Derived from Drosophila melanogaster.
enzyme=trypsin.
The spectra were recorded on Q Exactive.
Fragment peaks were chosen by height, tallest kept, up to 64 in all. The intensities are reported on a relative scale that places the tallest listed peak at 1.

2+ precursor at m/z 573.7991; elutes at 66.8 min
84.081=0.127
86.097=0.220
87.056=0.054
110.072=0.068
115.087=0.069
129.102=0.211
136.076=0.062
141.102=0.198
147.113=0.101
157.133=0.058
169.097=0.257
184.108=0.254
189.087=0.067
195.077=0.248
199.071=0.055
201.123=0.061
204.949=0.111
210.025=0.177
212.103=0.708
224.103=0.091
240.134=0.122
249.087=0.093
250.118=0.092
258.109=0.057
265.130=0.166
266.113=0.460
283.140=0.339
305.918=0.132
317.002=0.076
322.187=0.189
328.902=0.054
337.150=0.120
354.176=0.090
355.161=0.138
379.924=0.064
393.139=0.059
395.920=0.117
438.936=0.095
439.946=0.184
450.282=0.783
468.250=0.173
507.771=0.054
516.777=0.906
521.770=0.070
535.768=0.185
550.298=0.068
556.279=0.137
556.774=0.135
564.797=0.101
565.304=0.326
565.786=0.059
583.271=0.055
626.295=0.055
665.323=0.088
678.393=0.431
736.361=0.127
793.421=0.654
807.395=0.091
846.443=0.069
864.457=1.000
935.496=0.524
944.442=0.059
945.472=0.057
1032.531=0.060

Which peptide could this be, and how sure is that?
NPAADLDFRK (prob. 0.99)

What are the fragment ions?
147.113: y1, 450.282: y3, 565.304: y4, 678.393: y5, 793.421: y6, 864.457: y7, 935.496: y8, 468.250: y8++, 516.777: y9++, 212.103: b2, 283.140: b3, 354.176: b4, 129.102: y1-H2O, 846.443: y7-H2O, 507.771: y9-H2O++, 195.077: b2-NH3, 265.130: b3-H2O, 266.113: b3-NH3, 337.150: b4-NH3, 87.056: a1, 184.108: a2, 564.797: precursor-H2O++, 141.102: int. PA-CO, 169.097: int. PA, 240.134: int. PAA, 258.109: int. AAD, 355.161: int. PAAD, 583.271: int. PAADLD, 84.081: imm. K-NH3, 86.097: imm. L/I